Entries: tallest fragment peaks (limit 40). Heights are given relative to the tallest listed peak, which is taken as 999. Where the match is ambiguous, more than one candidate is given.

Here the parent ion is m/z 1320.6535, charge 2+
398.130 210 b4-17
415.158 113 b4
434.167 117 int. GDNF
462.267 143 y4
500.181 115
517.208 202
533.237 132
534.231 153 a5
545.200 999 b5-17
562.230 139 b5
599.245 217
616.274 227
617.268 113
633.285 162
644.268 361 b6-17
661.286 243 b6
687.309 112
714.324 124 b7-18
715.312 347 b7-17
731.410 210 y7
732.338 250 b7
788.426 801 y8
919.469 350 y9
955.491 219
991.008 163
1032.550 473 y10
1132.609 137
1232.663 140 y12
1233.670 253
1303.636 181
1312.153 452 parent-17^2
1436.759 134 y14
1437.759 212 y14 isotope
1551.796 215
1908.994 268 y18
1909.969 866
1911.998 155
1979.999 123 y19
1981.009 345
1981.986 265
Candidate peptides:
1. QGDNFVAPNFNGFTVLMGPATSISR	90%
Elemental formula: C117H178N32O36S
Matched intensity: 61%
Bond coverage: 11 of 24
Order not shown by the fragments: Q1-N4, P8-N11, G12-F13, T14-V15, P19-T21, S22-R25

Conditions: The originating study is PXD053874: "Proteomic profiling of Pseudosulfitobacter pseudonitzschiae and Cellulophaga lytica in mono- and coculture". Organisms in this study: Cellulophaga lytica and Pseudosulfitobacter pseudonitzschiae. Recorded for this sample: material: cells from agar colonies; medium: RMAR agar (1.2% agar). Enzymatic digestion was performed using trypsin. Spectra were acquired by HCD fragmentation; the instrument was Orbitrap Exploris 480.